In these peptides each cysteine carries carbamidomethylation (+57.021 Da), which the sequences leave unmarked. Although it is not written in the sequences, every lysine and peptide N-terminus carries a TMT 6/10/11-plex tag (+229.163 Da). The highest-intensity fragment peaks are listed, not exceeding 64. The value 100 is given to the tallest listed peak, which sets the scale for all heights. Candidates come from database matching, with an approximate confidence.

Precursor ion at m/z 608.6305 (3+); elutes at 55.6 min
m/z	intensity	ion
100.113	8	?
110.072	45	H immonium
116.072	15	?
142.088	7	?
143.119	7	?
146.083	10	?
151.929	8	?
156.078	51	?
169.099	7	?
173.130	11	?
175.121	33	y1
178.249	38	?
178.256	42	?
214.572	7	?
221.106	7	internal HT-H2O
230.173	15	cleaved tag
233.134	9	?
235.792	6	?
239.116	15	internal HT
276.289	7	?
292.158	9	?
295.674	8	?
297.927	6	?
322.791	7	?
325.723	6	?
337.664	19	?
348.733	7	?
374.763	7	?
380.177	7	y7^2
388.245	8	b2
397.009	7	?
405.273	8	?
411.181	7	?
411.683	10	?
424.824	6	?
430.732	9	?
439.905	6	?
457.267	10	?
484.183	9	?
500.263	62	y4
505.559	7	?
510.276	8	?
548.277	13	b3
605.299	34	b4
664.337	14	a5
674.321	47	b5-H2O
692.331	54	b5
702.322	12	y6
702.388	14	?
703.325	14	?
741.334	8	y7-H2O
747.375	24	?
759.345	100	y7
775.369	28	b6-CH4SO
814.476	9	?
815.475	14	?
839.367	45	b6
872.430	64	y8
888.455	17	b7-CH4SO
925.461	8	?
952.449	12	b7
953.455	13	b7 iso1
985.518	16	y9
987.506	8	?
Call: TGCGSM(+15.99)ILGSDSHTR
Match confidence: firm, 99%
Modified residues: oxidation on M6; Molecular formula: C69[13C]4H123N22[15N]O27S2; Calculated monoisotopic mass: 1822.8505 Da; Bonds covered: 10 of 14; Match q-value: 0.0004; Protein: Aconitate hydratase domain protein (Dhaf_1133, B8FZW9); Location: 157-171; Cleavage: one end was not made by the enzyme

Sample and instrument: Organism: Desulfitobacterium hafniense DCB-2. The sample: strain: DCB-2; material: cells; extract: OFF-Gel peptide fraction; fraction: 10. Digestion enzyme: trypsin. Measured on Orbitrap Fusion Lumos (HCD).